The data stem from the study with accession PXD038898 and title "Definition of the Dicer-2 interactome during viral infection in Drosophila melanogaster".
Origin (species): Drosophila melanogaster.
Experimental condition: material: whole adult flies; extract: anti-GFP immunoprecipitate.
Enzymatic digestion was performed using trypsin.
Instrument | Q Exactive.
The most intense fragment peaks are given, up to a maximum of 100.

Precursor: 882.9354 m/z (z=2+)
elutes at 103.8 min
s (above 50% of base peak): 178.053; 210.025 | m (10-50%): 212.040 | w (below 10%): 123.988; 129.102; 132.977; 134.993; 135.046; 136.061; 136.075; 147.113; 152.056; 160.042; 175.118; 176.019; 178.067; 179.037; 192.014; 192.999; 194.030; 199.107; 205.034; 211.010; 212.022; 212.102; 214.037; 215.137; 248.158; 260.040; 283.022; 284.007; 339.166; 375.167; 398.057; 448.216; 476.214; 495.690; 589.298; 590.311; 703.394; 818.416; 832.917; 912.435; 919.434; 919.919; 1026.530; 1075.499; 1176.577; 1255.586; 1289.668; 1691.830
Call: TPNYLTQEDILDNTK, probability 90%
Modified residues: none | Formula: C76H121N19O29 | Backbone bonds with an ion: 8 of 14
Labelled peaks:
ion	m/z
y1 +K	147.113
y2 +T	248.158
y5 +LDN	590.311
y6 +I	703.394
y10	1176.577
y11 +L	1289.668
b2 +TP	199.107
b4 +NY	476.214
b5 +L	589.298
b7 +TQ	818.416
y1-H2O	129.102
a4	448.216
Y immonium	136.075